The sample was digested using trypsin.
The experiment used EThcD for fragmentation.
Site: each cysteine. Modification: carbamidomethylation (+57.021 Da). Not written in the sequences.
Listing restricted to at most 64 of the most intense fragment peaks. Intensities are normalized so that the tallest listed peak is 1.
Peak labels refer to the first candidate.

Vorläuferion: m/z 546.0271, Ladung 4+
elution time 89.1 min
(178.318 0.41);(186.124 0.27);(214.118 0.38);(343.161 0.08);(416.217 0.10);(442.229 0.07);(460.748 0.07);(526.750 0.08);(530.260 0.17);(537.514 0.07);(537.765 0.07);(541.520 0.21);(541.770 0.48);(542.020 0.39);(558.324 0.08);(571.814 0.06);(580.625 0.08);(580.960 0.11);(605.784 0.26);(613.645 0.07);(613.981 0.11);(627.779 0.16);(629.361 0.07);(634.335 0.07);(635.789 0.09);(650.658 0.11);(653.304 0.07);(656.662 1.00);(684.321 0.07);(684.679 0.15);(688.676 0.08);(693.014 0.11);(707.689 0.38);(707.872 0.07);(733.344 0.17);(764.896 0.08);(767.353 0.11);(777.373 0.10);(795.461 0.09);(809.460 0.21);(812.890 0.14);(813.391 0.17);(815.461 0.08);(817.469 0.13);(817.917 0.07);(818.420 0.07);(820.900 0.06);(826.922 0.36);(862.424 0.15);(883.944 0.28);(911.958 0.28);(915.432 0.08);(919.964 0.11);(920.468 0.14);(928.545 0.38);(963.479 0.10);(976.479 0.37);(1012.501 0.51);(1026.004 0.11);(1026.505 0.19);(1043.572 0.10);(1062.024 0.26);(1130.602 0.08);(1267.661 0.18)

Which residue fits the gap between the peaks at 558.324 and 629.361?
The gap comes to 71.037. The residue that fits is alanine (A), residue mass 71.037.

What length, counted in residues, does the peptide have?
A total of 19 residues.

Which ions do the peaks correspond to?
186.12,a2+
214.12,b2+
343.16,b3+
416.22,z3+
442.23,b4+
526.75,z8++
530.26,z4+
541.52,prec-H2O++++
541.77,prec-NH3++++
542.02,prec-NH3++++ isotope
558.32,c5+
580.63,y15+++
580.96,y15+++ isotope
613.65,y16+++
613.98,y16+++ isotope
627.78,z10++
629.36,c6+
634.34,c12++
635.79,y10++
656.66,y17+++
684.32,z11++
707.87,c13++
767.35,y6-NH3+
777.37,z13++
812.89,z14++
813.39,z14++ isotope
815.46,c8+
820.90,y14++
826.92,c15++
862.42,z15++
883.94,c16++
911.96,z16++
915.43,z7+
919.96,y16++
920.47,y16++ isotope
928.55,c9+
976.48,z17++
1012.50,c18++
1026.00,z18++
1026.51,z18++ isotope
1043.57,c10+
1130.60,c11+
1267.66,c12+

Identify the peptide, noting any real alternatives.
NVEVVAVSIDSHFTHNAWR
Match probability: 0.99

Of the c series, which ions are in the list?
c5, c6, c8, c9, c10, c11, c12, c13, c15, c16 and c18.

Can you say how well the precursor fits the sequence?
Computed m/z 546.0264, giving +1.4 ppm error.

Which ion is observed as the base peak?
Ion: y17+++. m/z: 656.662. Corresponds to the last 17 residues (EVVAVSIDSHFTHNAWR), charge 3+.

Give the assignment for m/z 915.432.
The peak at m/z 915.432 belongs to z7+, i.e. the last 7 residues (FTHNAWR), charge 1+.